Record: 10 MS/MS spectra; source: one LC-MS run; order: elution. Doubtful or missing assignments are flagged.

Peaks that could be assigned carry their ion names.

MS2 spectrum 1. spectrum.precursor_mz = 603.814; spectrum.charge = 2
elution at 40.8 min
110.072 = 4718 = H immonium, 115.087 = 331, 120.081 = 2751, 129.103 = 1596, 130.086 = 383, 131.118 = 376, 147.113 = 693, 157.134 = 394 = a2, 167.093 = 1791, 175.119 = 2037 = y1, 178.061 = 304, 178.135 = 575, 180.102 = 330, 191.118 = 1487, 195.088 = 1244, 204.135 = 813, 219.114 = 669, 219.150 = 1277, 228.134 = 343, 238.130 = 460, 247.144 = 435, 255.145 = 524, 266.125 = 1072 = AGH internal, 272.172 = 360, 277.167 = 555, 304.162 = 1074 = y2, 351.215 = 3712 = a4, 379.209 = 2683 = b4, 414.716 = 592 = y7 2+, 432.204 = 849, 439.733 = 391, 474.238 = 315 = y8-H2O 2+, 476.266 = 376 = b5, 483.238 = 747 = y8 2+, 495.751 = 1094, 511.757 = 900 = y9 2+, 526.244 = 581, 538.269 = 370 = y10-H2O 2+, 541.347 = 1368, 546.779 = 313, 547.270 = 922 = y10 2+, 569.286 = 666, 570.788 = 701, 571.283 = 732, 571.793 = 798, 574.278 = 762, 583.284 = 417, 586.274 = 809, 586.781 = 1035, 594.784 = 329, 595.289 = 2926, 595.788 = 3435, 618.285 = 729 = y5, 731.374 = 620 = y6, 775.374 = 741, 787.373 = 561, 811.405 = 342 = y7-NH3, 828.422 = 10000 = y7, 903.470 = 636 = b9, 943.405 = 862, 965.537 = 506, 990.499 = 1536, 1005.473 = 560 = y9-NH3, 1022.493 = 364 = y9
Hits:
1. IAGHPLAQN(deam)ER (prob. 60%)
2. IAGHPLAQ(deam)NER (prob. 40%)
The doubt is over which residue is modified.
From protein: Sorting nexin-12 (SNX12, Q9UMY4)

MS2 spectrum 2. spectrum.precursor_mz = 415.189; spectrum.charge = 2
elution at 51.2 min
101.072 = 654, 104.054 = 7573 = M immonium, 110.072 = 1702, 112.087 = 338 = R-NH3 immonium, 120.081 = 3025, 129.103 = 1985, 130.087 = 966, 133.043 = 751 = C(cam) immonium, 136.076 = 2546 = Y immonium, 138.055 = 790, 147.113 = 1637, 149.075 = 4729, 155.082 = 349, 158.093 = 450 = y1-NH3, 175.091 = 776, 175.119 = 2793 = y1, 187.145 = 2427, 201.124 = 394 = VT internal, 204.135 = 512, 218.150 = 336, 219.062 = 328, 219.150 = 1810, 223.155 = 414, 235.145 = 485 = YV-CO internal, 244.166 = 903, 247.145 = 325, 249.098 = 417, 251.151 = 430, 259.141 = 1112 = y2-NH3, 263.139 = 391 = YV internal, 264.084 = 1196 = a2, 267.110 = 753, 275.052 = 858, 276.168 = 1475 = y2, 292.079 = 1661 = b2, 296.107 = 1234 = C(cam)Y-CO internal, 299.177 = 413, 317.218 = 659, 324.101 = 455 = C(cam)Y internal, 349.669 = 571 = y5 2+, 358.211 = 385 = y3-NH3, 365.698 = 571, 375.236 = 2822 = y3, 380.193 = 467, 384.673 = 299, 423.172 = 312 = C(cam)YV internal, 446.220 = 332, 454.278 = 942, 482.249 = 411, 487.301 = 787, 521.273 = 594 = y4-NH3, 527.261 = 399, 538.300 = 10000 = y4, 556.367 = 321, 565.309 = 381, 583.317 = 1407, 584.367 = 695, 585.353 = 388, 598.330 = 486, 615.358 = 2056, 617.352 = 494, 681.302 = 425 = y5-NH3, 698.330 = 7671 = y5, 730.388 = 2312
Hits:
1. MC(cam)YVTR (prob. 99%)
Elemental formula: C34H56N10O10S2
From protein: Beta-1-syntrophin (SNTB1, Q13884)
Order taken from the database: none

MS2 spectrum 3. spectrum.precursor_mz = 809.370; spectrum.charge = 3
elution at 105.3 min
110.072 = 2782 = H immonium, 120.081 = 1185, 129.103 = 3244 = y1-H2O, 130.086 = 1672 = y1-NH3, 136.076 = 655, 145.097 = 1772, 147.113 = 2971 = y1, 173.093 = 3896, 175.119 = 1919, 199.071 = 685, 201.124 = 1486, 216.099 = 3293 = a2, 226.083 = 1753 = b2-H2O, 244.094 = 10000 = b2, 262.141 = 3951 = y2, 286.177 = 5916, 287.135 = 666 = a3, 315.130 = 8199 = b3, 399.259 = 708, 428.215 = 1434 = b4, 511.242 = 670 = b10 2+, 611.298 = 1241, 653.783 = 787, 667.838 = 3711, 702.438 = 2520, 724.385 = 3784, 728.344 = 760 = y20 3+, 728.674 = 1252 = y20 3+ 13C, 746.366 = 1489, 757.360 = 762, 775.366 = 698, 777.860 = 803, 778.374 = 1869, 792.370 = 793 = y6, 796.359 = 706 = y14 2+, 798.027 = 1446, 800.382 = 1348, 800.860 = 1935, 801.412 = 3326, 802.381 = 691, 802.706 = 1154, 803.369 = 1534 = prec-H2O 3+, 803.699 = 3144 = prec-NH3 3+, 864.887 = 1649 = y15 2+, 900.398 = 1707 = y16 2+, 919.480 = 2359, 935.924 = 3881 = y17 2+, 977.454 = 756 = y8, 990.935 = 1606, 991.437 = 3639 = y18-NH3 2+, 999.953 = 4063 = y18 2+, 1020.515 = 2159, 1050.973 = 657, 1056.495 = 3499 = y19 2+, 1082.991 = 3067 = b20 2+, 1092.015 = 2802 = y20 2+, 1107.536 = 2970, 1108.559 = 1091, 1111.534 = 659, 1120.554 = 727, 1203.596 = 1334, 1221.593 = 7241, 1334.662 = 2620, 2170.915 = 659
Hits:
1. NEAIQAAHDAVAQ(deam)EGQC(cam)RVDDK (prob. 95%)
Elemental formula: C97H156N32O39S
From protein: Ubiquitin carboxyl-terminal hydrolase isozyme L1 (UCHL1, P09936)
Order taken from the database: N1-E2, D9-A10, V11-E14, G15-Q16, C17-D20

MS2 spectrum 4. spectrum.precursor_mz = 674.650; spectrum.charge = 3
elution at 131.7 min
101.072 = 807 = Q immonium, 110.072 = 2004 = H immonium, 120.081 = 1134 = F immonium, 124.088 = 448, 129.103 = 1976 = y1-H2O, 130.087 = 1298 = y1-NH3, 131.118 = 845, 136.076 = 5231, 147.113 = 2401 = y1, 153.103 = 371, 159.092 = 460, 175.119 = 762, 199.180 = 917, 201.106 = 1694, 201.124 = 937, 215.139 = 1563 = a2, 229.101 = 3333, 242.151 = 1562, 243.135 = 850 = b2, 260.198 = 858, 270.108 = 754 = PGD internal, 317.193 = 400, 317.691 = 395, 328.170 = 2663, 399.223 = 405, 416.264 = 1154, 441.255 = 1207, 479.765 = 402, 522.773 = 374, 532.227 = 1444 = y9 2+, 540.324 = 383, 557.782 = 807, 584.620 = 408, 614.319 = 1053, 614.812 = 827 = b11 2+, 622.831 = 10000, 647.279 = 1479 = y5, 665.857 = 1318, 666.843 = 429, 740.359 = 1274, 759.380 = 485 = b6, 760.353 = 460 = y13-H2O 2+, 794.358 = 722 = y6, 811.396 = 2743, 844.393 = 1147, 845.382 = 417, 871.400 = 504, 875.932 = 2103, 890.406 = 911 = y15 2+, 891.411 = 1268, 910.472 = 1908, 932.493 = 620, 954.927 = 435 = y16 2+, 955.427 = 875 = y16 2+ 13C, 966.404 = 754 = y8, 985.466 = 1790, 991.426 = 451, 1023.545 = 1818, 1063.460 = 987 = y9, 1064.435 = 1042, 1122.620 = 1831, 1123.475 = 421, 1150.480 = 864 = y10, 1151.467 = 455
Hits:
1. IQ(deam)LEHHISPGDFPDC(cam)QK (prob. 98%)
Elemental formula: C88H132N24O29S
From protein: EH domain-containing protein 2 (EHD2, Q9NZN4)
Order taken from the database: L3-H6, G10-D11, P13-Q16

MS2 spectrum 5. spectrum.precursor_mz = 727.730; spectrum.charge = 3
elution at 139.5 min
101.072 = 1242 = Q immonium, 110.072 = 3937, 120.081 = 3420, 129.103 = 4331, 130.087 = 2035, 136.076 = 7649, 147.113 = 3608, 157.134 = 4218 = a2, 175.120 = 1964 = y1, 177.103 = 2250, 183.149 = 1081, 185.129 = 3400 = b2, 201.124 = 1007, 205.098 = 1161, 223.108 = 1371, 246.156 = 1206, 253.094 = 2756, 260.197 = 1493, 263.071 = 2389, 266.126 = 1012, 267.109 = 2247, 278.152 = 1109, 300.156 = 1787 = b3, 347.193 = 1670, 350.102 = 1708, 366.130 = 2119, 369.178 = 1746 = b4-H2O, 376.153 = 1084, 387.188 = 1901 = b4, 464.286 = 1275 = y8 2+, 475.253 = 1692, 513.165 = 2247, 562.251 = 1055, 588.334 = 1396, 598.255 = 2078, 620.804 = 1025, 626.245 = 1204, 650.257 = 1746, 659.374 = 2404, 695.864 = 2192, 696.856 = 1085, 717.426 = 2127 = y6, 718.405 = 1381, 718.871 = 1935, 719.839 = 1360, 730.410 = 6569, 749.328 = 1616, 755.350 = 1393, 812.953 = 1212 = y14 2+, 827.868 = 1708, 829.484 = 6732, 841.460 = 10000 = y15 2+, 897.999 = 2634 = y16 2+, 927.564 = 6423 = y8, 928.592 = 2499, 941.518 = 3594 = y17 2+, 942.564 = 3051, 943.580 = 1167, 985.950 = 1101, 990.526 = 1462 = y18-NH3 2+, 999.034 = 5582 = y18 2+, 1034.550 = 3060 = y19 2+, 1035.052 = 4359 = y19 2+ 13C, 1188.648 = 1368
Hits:
1. IADSIGNNRQNAPLTSIQIR (prob. 90%)
Elemental formula: C91H157N31O31
From protein: Protein NEDD1 (NEDD1, Q8NHV4)
Order taken from the database: N7-A12, P13-L14, T15-I19

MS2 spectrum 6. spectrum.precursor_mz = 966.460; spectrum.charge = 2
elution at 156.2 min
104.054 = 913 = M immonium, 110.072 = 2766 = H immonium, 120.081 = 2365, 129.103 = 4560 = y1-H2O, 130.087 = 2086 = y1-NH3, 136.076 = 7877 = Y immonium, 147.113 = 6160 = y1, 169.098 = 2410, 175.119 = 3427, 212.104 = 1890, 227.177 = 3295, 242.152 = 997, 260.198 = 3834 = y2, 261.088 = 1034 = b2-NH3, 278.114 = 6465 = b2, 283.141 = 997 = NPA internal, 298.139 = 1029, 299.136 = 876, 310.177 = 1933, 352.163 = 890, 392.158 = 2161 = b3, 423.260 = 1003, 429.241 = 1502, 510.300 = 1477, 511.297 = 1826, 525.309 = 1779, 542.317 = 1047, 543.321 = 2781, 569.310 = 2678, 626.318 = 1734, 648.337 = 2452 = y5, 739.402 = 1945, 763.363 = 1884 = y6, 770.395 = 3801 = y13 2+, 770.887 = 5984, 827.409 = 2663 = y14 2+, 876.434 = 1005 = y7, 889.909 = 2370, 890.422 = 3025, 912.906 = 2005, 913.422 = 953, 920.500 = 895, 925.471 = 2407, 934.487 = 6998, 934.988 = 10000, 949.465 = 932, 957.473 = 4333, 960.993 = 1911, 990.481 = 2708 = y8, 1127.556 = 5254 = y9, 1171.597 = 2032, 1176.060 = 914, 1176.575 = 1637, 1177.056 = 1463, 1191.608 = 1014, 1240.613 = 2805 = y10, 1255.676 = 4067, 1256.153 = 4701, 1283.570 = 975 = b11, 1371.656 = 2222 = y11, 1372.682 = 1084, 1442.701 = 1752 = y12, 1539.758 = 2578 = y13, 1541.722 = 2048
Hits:
1. YNNPAMLHNIDQEMLK with an M+1 precursor (prob. 90%)
Elemental formula: C83H131N23O26S2
From protein: COP9 signalosome complex subunit 3 (COPS3, Q9UNS2)
Order taken from the database: Y1-N2, Q12-M14

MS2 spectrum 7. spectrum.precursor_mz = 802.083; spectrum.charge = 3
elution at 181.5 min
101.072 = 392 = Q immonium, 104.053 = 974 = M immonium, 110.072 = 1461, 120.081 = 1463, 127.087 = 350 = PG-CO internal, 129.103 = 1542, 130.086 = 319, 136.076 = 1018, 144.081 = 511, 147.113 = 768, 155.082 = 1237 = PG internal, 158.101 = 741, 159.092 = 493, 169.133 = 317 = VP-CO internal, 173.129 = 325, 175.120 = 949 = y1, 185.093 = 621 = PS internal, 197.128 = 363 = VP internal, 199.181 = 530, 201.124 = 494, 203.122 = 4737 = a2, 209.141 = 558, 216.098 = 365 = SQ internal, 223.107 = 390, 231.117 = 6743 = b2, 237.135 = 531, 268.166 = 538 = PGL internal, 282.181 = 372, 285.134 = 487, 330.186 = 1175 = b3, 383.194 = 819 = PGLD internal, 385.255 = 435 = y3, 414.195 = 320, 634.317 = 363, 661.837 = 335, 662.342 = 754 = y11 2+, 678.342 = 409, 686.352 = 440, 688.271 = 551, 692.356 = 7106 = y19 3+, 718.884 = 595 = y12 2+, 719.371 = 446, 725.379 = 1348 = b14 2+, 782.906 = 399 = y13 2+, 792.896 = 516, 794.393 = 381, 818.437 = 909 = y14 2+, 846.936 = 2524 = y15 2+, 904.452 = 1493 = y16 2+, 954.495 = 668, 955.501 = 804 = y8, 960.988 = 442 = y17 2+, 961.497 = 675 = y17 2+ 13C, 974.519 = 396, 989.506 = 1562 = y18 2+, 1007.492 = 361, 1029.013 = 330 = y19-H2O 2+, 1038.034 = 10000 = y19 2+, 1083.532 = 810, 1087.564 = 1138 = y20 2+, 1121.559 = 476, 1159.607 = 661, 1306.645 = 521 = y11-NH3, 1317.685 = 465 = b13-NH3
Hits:
1. MVVPGLDGAQIPRDPSQQ(deam)ELPR (prob. 55%)
2. MVVPGLDGAQIPRDPSQ(deam)QELPR (prob. 45%)
The doubt is over which residue is modified.
From protein: Fatty acid synthase (FASN, P49327)

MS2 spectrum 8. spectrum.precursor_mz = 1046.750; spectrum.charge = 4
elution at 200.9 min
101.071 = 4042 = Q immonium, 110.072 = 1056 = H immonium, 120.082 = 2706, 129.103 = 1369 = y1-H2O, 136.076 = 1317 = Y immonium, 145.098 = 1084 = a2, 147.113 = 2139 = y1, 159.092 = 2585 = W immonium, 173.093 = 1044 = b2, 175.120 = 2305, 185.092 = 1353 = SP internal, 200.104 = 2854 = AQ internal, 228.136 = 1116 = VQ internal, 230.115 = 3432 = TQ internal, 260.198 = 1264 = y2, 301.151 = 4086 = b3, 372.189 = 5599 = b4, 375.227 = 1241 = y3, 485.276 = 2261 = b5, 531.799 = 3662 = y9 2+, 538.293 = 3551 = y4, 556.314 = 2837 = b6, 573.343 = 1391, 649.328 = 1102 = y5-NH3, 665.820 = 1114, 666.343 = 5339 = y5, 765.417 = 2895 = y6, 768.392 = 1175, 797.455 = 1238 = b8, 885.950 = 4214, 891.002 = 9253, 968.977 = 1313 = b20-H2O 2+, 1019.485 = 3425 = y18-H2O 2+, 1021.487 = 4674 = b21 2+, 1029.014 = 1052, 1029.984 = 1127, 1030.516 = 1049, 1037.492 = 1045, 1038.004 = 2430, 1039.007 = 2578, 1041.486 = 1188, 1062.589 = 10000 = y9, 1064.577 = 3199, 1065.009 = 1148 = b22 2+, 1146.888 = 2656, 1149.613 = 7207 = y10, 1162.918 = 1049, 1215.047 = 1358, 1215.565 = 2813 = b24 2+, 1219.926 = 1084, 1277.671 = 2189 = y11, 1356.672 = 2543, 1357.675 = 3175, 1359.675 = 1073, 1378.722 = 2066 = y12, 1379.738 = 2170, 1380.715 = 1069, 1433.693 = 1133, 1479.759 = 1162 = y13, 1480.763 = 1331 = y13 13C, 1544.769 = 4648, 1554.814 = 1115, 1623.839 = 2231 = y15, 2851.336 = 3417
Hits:
1. TAQALAQLAAQ(deam)HSQSGSTTTSSWDMGSTTQSPSLVQYDLK (prob. 45%)
2. TAQALAQLAAQHSQ(deam)SGSTTTSSWDMGSTTQSPSLVQYDLK (prob. 40%)
3. TAQALAQLAAQHSQSGSTTTSSWDMGSTTQSPSLVQYDLK with an M+1 precursor (prob. 15%)
From protein: Ubiquitin-associated protein 2-like (UBAP2L, Q14157)

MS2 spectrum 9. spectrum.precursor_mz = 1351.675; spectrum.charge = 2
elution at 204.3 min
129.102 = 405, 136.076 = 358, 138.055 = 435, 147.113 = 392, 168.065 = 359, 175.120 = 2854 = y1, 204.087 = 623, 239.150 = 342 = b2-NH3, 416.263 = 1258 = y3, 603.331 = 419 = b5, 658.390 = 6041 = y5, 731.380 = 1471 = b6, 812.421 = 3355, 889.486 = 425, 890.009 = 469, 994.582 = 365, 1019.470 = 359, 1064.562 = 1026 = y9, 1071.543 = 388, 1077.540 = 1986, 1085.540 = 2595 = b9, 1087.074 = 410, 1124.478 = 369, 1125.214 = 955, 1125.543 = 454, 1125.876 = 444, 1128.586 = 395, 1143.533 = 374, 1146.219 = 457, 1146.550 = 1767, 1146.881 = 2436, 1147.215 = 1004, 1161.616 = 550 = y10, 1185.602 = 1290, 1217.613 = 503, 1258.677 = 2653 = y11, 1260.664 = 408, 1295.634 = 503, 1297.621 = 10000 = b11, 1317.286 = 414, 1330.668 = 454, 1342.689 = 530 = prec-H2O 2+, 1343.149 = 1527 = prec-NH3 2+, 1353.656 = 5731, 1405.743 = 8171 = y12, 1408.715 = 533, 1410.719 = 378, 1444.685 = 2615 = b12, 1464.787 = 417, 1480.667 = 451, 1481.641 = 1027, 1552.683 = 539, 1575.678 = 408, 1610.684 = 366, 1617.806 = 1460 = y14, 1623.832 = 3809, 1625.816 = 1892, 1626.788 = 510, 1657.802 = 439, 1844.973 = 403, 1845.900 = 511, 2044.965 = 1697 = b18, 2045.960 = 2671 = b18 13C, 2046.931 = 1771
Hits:
1. VREAFQPQEPDFPPPPPDLEQLR (prob. 90%)
Elemental formula: C123H184N32O37
From protein: Vinculin (VCL, P18206)
Order taken from the database: V1-F5, P7-E9, P10-D11, P15-D18, L19-E20, Q21-L22

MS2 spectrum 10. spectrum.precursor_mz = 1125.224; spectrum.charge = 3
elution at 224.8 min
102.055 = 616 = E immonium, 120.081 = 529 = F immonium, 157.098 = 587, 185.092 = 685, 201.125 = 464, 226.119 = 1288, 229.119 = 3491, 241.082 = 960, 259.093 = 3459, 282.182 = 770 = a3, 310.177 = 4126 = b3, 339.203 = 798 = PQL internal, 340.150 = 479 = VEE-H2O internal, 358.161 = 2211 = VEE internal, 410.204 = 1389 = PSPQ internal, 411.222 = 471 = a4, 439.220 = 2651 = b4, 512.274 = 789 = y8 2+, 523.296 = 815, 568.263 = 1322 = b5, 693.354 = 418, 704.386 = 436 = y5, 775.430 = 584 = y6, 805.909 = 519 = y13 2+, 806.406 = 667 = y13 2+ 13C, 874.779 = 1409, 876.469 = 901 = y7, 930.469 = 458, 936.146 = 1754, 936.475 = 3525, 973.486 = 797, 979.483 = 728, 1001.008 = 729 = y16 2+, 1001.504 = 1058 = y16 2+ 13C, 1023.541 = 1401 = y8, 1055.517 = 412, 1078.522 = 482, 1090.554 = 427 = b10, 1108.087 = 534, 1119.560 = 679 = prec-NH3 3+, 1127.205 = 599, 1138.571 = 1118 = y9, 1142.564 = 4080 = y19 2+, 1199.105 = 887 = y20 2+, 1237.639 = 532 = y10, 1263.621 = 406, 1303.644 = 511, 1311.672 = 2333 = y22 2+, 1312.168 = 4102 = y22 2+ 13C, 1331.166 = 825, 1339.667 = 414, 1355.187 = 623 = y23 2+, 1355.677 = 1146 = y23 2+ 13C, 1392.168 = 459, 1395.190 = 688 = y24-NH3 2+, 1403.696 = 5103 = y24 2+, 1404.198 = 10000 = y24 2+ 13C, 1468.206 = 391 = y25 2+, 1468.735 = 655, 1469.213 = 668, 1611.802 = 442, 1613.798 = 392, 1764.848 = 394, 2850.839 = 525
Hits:
1. (pyro)-QVVEEPSPQLPADRFSPEFVDFTAQC(cam)LRK (prob. 99%)
Elemental formula: C151H229N39O47S
From protein: Dual specificity mitogen-activated protein kinase kinase 3 (MAP2K3, P46734)
Order taken from the database: Q1-V3, P8-Q9, P11-D13, R14-S16, P17-F19, Q25-K29

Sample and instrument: Species: Homo sapiens. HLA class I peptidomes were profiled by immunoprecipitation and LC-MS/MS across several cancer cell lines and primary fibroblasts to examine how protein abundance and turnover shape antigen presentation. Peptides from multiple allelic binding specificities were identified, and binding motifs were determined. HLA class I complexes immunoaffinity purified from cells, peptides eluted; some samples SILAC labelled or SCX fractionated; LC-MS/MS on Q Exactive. Conditions of this sample: material: cells; extract: HLA class I bound peptides (immunoprecipitation); fraction: SCX fraction 2. The method of fragmentation was HCD.